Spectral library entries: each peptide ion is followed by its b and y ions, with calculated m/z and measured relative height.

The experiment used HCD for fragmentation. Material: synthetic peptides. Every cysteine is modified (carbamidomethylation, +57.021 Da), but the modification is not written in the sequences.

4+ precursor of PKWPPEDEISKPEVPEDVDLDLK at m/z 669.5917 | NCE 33
147.1128,36(y1) 226.1550,54(b2)
260.1969,70(y2) 368.1949,7(b6^2)
375.2238,14(y3) 412.2343,59(b3)
425.7083,18(b7^2) 488.3079,19(y4)
490.2296,20(b8^2) 509.2871,8(b4)
522.2664,68(y9^2) 603.3348,44(y5)
702.4033,26(y6) 767.3828,17(b13^2)
792.4118,6(y14^2) 816.9171,33(b14^2)
817.4302,100(y7) 850.4094,10(b7)
946.4728,31(y8) 979.4520,20(b8)
987.4782,7(b17^2) 1043.5255,72(y9)
1092.5360,16(b9) 1142.5940,6(y10)
1179.5681,7(b10) 1368.6893,25(y12)

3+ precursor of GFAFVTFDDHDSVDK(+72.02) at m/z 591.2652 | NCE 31
110.0706,12(y1^2) 205.0972,100(b2)
276.1343,44(b3) 334.1609,21(y2)
386.6772,5(y6^2) 423.2027,4(b4)
433.2293,4(y3) 444.1907,5(y7^2)
501.7042,8(y8^2) 520.2613,10(y4)
522.2711,3(b5) 575.2384,24(y9^2)
625.7622,54(y10^2) 626.7671,10(b11^2)
635.2883,10(y5) 670.2831,1(b12^2)
675.2964,29(y11^2) 748.8306,16(y12^2)
772.3472,16(y6) 784.3492,15(y13^2)
887.3741,8(y7) 1002.4011,17(y8)
1149.4695,21(y9) 1250.5172,23(y10)
1252.5270,3(b11) 1349.5856,4(y11)

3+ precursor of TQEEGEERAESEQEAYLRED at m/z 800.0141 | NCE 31
134.0448,7(y1) 230.1135,87(b2)
359.1561,30(b3) 419.1885,10(y3)
488.1987,10(b4) 512.2407,5(y8^2)
532.2725,15(y4) 695.3359,24(y5)
720.3179,6(y12^2) 766.3730,36(y6)
798.3685,21(y13^2) 862.8897,8(y14^2)
895.4156,23(y7) 955.9218,23(y16^2)
959.4065,2(b8) 1020.4431,43(y17^2)
1023.4742,17(y8) 1084.9644,100(y18^2)
1152.5167,3(y9) 1159.4862,1(b10)
1239.5488,2(y10) 1246.5182,5(b11)
1368.5914,6(y11) 1375.5608,5(b12)
1439.6285,4(y12)

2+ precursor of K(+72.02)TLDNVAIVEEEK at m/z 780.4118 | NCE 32
147.1128,60(y1) 276.1554,16(y2)
302.1711,63(b2) 415.2551,24(b3)
530.2820,23(b4) 534.2406,37(y4)
633.3090,69(y5) 644.3250,8(b5)
680.3538,1(y12^2) 743.3934,17(b6)
746.3931,34(y6) 814.4305,9(b7)
817.4302,100(y7) 916.4986,31(y8)
927.5146,9(b8) 1030.5415,16(y9)
1145.5685,23(y10) 1258.6525,57(y11)
1359.7002,15(y12)

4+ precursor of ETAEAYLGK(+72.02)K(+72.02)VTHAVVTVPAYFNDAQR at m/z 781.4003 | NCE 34
175.1190,15(y1) 231.0975,4(b2)
302.1347,8(b3) 303.1775,3(y2)
374.2146,21(y3) 431.1772,5(b4)
489.2416,8(y4) 502.2144,6(b5)
541.2567,31(y9^2) 590.7909,2(y10^2)
603.2845,29(y5) 665.2777,7(b6)
750.3529,43(y6) 778.3618,7(b7)
786.8989,3(b13^2) 822.4174,10(b14^2)
871.9516,5(b15^2) 874.4623,4(y22^3)
913.4163,51(y7) 984.4534,25(y8)
1081.5061,100(y9)

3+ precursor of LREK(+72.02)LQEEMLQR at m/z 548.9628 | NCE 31
175.1190,100(y1) 208.6344,2(y3^2)
300.1792,30(b4^2) 303.1775,30(y2)
399.2350,28(b3) 416.2616,57(y3)
420.7505,14(b6^2) 547.3021,34(y4)
599.3511,66(b4) 671.8554,6(b10^2)
676.3447,45(y5) 688.3480,1(y10^2)
712.4352,24(b5) 805.3873,29(y6)
840.4938,17(b6) 933.4459,11(y7)
969.5364,8(b7) 1046.5299,1(y8)

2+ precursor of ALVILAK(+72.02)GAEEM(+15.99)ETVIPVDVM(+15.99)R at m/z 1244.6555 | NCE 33
175.1190,44(y1) 185.1284,18(b2)
284.1969,43(b3) 397.2809,23(b4)
421.2228,14(y3) 510.3650,17(b5)
536.2497,10(y4) 581.4021,10(b6)
732.3709,100(y6) 845.4550,24(y7)

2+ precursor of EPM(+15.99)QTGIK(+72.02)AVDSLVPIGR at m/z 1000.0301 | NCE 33
175.1190,34(y1) 227.1026,8(b2)
442.2773,100(y4) 541.3456,11(y5)
741.4617,21(y7) 856.4887,12(y8)
955.5571,11(y9) 1026.5942,27(y10)
1226.7103,34(y11) 1396.8158,31(y13)
1497.8635,18(y14)

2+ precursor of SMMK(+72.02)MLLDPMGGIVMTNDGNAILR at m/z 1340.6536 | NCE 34
175.1190,27(y1) 219.0798,19(b2)
288.2030,13(y2) 350.1203,15(b3)
401.2871,5(y3) 472.3242,6(y4)
550.2364,44(b4) 643.3886,100(y6)
681.2769,17(b5) 758.4155,4(y7)
794.3609,7(b6) 872.4584,11(y8)
973.5061,20(y9) 1104.5466,20(y10)
1203.6150,25(y11) 1373.7206,9(y13)
1430.7421,21(y14) 1561.7825,4(y15)
1576.7606,6(b14) 1658.8353,93(y16)
1773.8622,12(y17)

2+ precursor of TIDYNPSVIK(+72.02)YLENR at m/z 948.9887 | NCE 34
175.1190,65(y1) 215.1390,46(b2)
289.1619,28(y2) 330.1660,95(b3)
418.2045,13(y3) 531.2885,18(y4)
694.3519,29(y5) 894.4680,31(y6)
1003.5095,15(b9) 1007.5520,44(y7)
1193.6525,16(y9) 1290.7052,100(y10)
1404.7482,22(y11)

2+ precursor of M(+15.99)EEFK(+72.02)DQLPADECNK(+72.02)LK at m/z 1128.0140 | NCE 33
147.1128,8(y1) 277.0853,54(b2)
406.1279,100(b3) 460.3130,16(y3)
553.1963,20(b4) 574.3559,18(y4)
753.3124,19(b5) 1109.4819,13(b8)

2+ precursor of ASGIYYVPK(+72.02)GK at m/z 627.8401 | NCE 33
147.1128,33(y1) 159.0764,7(b2)
204.1343,4(y2) 216.0979,13(b3)
329.1819,19(b4) 404.2504,6(y3)
501.3031,100(y4) 592.3215,5(y10^2)
600.3715,13(y5) 763.4349,9(y6)
926.4982,11(y7) 1039.5823,8(y8)

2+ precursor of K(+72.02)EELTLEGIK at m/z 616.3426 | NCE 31
147.1128,37(y1) 260.1969,4(y2)
317.2183,36(y3) 330.1660,52(b2)
446.2609,19(y4) 459.2086,39(b3)
559.3450,19(y5) 572.2926,6(b4)
660.3926,38(y6) 673.3403,3(b5)
773.4767,27(y7) 786.4244,1(b6)
902.5193,100(y8) 972.4884,1(b8)
1031.5619,49(y9)